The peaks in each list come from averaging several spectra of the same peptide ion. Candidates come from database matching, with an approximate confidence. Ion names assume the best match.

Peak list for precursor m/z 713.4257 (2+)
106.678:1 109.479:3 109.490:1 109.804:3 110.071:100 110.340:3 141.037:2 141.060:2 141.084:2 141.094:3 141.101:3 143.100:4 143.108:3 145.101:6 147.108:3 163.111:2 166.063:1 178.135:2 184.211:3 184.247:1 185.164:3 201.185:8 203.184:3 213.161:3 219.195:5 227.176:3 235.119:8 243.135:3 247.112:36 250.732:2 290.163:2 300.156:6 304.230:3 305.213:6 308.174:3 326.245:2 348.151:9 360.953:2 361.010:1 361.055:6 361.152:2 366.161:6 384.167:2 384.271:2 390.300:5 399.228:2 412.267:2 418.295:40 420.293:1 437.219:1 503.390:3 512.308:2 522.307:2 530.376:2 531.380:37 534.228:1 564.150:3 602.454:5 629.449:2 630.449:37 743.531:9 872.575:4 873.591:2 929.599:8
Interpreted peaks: 110.071 imm H, 185.164 internal LV-CO, 213.161 internal LV, 235.119 internal HP, 243.135 internal IE, 247.112 y2, 300.156 internal IEG, 305.213 intact tag, 308.174 internal GLH, 326.245 internal LVI, 366.161 y3-H2O, 384.167 y3, 390.300 a1, 399.228 internal VIEG, 418.295 b1, 437.219 internal EGLH, 503.390 a2, 531.380 b2, 602.454 a3, 630.449 b3, 743.531 b4, 872.575 b5, 873.591 b5 13C, 929.599 b6
Best hit: [iTRAQ8plex]-ILVIEGLHPM (prob. 0.99)
Modifications: an iTRAQ 8-plex tag on the N-terminus
Formula: C59[13C]7H112N15[15N]O16S
Matched intensity: 75%
Backbone bonds with an ion: 8 of 9
Protein match: Phosphoribulokinase, chloroplastic (At1g32060, P25697)
Position in protein: 166-175

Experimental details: Source organism: Arabidopsis thaliana. Fragmentation by HCD.